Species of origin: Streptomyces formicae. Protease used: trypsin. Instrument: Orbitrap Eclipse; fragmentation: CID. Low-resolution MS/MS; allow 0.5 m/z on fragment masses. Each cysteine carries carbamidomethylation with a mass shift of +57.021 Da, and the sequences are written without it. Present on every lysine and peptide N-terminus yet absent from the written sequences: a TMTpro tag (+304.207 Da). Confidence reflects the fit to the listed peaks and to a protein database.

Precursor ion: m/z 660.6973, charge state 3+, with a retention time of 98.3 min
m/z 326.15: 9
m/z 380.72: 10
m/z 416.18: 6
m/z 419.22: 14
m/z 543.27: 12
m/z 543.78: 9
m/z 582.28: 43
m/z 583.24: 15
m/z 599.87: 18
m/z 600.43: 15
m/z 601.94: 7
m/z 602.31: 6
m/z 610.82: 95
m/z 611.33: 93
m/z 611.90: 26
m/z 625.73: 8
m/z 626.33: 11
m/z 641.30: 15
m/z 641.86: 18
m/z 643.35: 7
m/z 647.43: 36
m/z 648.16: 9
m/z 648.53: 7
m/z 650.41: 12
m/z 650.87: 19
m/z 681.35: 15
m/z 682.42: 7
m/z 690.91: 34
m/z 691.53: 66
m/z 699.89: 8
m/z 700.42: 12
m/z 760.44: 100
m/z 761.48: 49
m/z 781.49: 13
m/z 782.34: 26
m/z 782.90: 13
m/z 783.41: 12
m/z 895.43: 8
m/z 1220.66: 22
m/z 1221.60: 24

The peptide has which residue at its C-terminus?
Arginine (R).

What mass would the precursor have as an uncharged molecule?
The m/z less the proton mass (1.00728), all multiplied by 3, is 1979.070 Da.

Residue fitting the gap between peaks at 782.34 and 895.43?
The match is leucine or isoleucine (L/I): gap 113.09, residue mass 113.08.

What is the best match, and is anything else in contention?
GWVIPVEITVYEDR [0.99]

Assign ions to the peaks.
  380.72 b(4)²⁺
  419.22 y(3)
  543.27 b(7)²⁺
  582.28 y(4)
  583.24 y(4) M+1
  599.87 b(8)²⁺
  601.94 y(10)-H2O²⁺
  610.82 y(10)²⁺
  641.86 b(9)-H2O²⁺ or b(9)-NH3²⁺
  647.43 b(3)
  650.87 b(9)²⁺
  681.35 y(5)
  682.42 y(5) M+1
  690.91 b(10)-H2O²⁺
  699.89 b(10)²⁺
  760.44 b(4)
  761.48 b(4) M+1
  781.49 b(11)²⁺
  782.34 y(6)
  895.43 y(7)
  1220.66 y(10)

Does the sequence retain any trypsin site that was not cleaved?
Zero missed sites.

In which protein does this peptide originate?
Large ribosomal subunit protein uL11 (rplK, A0A291QE01), residues 54 to 67.